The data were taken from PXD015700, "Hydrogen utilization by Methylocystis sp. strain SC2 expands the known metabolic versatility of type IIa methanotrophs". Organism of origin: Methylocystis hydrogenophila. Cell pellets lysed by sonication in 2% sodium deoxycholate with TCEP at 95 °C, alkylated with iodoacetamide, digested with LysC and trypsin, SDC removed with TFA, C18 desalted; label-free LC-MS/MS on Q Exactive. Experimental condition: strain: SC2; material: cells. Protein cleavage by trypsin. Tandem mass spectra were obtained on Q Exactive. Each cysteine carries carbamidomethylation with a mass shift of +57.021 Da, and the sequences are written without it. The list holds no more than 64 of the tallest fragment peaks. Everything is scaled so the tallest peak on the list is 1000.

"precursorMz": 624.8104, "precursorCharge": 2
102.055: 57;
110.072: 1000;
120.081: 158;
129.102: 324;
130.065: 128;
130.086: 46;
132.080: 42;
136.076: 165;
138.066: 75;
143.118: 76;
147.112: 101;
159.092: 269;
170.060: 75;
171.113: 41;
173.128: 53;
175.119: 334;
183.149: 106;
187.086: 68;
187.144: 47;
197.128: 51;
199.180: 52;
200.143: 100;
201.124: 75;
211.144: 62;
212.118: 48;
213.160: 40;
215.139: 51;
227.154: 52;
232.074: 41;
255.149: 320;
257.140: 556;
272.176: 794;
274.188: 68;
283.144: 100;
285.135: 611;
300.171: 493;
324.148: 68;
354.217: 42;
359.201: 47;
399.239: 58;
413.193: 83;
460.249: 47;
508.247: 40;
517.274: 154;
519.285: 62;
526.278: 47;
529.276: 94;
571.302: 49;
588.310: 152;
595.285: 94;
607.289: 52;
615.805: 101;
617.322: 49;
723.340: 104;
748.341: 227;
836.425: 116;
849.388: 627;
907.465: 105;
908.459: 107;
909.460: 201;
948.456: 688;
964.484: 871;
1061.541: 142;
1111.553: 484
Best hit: HFGALQSAFDR
ID confidence: 99%
Other contenders: n/a
Mods: none
Formula: C56H81N17O16
Calculated mass: 1247.6047 Da
Mass error: +1.2 ppm
Share of listed intensity explained: 41%
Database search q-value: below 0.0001
Measured neutral mass: 1247.606 Da
Ions assigned:
175.12 y1
508.25 y4
595.29 y5
723.34 y6
836.43 y7
907.47 y8
964.48 y9
1111.55 y10
285.14 b2
413.19 b4
526.28 b5
324.15 b3-H2O
257.14 a2
615.81 precursor-H2O^2
110.07 H immonium
120.08 F immonium